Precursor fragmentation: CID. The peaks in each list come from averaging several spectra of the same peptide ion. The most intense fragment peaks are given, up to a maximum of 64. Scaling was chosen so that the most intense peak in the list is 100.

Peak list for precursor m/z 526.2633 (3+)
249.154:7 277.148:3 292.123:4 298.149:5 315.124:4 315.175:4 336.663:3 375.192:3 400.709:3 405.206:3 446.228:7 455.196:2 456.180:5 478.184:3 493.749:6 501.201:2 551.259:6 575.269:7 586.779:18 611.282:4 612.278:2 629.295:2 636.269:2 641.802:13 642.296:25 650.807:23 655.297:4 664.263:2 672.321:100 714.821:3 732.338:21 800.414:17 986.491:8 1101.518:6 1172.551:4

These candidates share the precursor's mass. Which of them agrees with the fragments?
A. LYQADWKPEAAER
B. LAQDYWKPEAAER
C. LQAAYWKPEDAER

A, namely LYQADWKPEAAER.

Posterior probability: 99%
Assignments: 249.154 a2, 277.148 b2, 292.123 int. YQ, 315.124 int. QAD, 315.175 int. WK, 336.663 y6^2, 375.192 y3, 400.709 y7^2, 405.206 b3, 446.228 y4, 478.184 int. YQAD, 493.749 y8^2, 501.201 int. QADW, 551.259 y9^2, 575.269 y5, 586.779 y10^2, 641.802 y11-H2O^2, 642.296 y11-NH3^2, 650.807 y11^2, 655.297 y6-NH3, 672.321 y6, 732.338 y12^2, 800.414 y7, 986.491 y8, 1101.518 y9, 1172.551 y10